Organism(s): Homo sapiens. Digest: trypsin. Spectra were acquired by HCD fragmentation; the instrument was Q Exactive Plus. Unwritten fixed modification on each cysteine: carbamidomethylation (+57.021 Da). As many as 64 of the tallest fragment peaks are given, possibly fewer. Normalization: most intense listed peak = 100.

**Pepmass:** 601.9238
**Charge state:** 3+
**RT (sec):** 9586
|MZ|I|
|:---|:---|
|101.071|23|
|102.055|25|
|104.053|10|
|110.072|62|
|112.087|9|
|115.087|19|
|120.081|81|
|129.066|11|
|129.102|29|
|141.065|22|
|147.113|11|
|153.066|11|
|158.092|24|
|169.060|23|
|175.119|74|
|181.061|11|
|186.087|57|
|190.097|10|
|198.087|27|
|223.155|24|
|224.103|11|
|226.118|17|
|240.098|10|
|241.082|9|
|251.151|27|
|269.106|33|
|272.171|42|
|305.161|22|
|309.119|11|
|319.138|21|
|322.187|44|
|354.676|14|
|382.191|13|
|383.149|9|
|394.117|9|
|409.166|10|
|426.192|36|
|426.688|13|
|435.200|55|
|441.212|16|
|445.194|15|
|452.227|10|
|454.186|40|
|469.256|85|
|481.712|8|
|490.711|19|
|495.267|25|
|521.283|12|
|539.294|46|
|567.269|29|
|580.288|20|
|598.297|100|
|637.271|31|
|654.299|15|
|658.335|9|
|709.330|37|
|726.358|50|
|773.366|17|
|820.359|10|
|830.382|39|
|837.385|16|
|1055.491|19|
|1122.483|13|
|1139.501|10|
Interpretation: ANMHISES[Phospho]QQEFFR (good, 95%); else ANMHIS[Phospho]ESQQEFFR (speculative, 5%)
Mass error: +2.7 ppm | Cleavages seen: 9 of 13 | Protein: Uncharacterized protein C1orf21 (C1orf21, Q9H246) | Residues: 88-101 | Taxon: Homo sapiens
Annotated peaks, assuming the first:
imm. Q: 101.07
imm. E: 102.06
imm. M: 104.05
imm. H: 110.07
imm. R-NH3: 112.09
imm. F: 120.08
a2: 158.09
b2-NH3: 169.06
y1: 175.12
b2: 186.09
internal-HI-CO: 223.16
internal-HI: 251.15
internal-MH: 269.11
y2-NH3: 305.16
b6-NH3²⁺: 319.14
y2: 322.19
y5-H2O²⁺: 354.68
internal-MHI: 382.19
internal-NMH: 383.15
a4: 426.19
b8-H3PO4²⁺: 426.69
y3-NH3: 452.23
b4: 454.19
y3: 469.26
b9-H3PO4²⁺: 490.71
b5: 567.27
y4-H2O: 580.29
y4: 598.30
b6-NH3: 637.27
b6: 654.30
y5-NH3: 709.33
y5: 726.36
y6-NH3: 837.39
y9-H3PO4: 1139.50